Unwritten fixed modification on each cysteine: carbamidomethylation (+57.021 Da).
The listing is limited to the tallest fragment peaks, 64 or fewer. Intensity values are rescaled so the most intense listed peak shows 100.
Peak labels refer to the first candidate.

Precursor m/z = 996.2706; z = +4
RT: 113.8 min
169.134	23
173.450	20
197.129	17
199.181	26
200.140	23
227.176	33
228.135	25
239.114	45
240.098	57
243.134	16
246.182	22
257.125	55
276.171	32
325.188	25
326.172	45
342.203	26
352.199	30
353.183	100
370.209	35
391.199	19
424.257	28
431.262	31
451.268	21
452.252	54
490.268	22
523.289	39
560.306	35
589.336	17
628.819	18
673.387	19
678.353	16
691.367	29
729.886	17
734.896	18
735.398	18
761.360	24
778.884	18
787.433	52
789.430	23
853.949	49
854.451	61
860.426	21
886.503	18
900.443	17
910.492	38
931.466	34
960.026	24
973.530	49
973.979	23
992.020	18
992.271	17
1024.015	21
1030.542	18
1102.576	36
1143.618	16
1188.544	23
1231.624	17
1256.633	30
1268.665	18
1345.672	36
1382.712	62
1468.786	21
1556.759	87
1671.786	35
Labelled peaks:
y2: 246.182
y4: 431.262
y5: 560.306
y6: 673.387
y7: 787.433
y8: 886.503
y9: 973.530
y10: 1102.576
y11: 1231.624
y12: 1345.672
y14: 1556.759
y14²⁺: 778.884
y15: 1671.786
y16²⁺: 900.443
y17²⁺: 973.979
b2: 257.125
b3: 370.209
b2-H2O: 239.114
b2-NH3: 240.098
b3-H2O: 352.199
b3-NH3: 353.183
b4-H2O: 451.268
b4-NH3: 452.252
b5-NH3: 523.289
b11-NH3: 1268.665
b12-NH3: 1382.712
b12-H2O²⁺: 691.367
b14-H2O²⁺: 789.430
b15-H2O²⁺: 853.949
b16-H2O²⁺: 910.492
b17-H2O²⁺: 960.026
prec-NH3⁴⁺: 992.020
internal-PV-CO: 169.134
internal-PV: 197.129
internal-NI-CO: 200.140
internal-NI: 228.135
internal-EI: 243.134
internal-FK: 276.171
internal-PVE: 326.172
internal-VEI: 342.203
internal-FKD: 391.199
internal-VFKD: 490.268
b15-H2O²⁺ iso1: 854.451
prec-NH3⁴⁺ iso1: 992.271
Shortlist:
#1 QQLVAVVDRFENPVEIVVFKDPNNEESVNIENAVK | fairly confident, 90%
Modified residues: none
Formula: C176H281N47O58
Calculated monoisotopic mass: 3981.0484 Da
Mass error: +1.2 ppm
Explained intensity: 77%
Bonds covered: 16 of 34
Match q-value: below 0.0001
Taxon: Fusobacterium nucleatum
Order taken from the database: V4-V18, P22-N23, N32-A33, V34-K35

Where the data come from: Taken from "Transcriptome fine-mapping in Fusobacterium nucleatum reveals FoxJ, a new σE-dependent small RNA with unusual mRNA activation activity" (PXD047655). Sample species: Fusobacterium nucleatum subsp. nucleatum ATCC 23726. Recorded for this sample: strain: ATCC 23726; material: cells; genome: NZ_CP028109.1. Protease for the digest: trypsin. The measurements used Orbitrap Fusion as the mass spectrometer and HCD for fragmentation.